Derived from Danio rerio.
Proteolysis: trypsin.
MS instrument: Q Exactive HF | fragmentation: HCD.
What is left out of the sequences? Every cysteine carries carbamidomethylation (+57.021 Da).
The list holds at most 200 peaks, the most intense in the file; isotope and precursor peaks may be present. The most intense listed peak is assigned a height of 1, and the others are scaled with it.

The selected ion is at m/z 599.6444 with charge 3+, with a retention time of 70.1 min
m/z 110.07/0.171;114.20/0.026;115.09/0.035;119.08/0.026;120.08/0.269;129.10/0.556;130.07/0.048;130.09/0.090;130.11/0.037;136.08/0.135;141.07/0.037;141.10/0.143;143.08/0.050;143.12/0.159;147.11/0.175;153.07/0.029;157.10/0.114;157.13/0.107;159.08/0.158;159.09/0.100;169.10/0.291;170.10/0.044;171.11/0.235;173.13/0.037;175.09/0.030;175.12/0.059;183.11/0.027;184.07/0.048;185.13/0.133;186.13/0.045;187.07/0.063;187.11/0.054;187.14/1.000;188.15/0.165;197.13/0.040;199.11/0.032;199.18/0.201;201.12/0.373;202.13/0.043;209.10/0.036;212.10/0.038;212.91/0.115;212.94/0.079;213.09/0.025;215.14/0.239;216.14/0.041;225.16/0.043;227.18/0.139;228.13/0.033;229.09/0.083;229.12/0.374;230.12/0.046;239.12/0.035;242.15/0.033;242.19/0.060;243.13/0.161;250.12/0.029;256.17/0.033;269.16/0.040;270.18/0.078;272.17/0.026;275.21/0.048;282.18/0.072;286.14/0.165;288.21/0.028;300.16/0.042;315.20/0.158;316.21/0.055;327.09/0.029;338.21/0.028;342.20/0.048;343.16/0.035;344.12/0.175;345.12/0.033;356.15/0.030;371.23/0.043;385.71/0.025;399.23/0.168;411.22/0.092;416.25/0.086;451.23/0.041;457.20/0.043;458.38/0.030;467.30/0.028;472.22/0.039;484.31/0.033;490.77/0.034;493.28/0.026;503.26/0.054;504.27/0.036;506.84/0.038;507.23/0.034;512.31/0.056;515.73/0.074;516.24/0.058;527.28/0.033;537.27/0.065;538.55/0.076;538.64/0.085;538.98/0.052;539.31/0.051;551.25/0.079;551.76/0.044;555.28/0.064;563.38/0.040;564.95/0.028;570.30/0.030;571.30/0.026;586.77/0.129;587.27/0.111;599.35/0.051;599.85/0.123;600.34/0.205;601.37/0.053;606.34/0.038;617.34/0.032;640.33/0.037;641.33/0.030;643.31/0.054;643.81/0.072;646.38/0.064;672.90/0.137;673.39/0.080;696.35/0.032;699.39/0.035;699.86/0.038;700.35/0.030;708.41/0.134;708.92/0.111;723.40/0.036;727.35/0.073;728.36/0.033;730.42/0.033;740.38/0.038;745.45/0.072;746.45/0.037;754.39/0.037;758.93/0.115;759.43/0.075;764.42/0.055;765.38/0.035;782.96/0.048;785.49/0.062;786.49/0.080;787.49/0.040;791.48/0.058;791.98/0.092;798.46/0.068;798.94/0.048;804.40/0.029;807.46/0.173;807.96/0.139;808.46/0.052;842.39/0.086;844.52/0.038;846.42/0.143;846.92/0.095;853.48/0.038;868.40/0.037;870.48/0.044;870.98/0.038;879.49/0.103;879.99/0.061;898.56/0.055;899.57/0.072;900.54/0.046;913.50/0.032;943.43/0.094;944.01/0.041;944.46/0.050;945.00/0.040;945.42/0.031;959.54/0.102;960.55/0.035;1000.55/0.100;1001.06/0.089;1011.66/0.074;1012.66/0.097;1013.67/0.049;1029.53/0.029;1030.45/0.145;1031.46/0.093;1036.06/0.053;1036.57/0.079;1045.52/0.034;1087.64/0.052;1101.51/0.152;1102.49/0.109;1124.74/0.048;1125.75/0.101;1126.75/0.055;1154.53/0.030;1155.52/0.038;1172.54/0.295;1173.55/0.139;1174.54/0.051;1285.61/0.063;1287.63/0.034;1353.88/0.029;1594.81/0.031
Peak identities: 269.16 y_2, 503.26 y_4, 640.33 y_5, 727.35 y_6, 842.39 y_7, 943.43 y_8, 472.22 y_8^2, 1030.45 y_9, 515.73 y_9^2, 1101.51 y_10, 551.25 y_10^2, 1172.54 y_11, 586.77 y_11^2, 1285.61 y_12, 643.31 y_12^2, 699.86 y_13^2, 171.11 b_2, 270.18 b_3, 399.23 b_4, 512.31 b_5, 243.13 y_4-H2O^2, 1154.53 y_11-H2O, 143.12 a_2, 242.19 a_3, 371.23 a_4, 484.31 a_5, 256.17 int. IAA, 286.14 int. GVE, 342.20 int. VEL, 110.07 immonium H, 120.08 immonium F, 504.27 y_4 M+1, 516.24 y_9^2 M+1, 551.76 y_10^2 M+1, 641.33 y_5 M+1, 643.81 y_12^2 M+1, 728.36 y_6 M+1, 1031.46 y_9 M+1, 1155.52 y_11-H2O M+1, 1173.55 y_11 M+1
Peptide candidates:
  IGVELIAASTDSHFSHL | 0.99
Theoretical neutral mass: 1795.9105 Da
Mass error: +0.5 ppm
Backbone bonds with an ion: 13 of 16
Organism: Danio rerio
Neutral mass: 1795.911 Da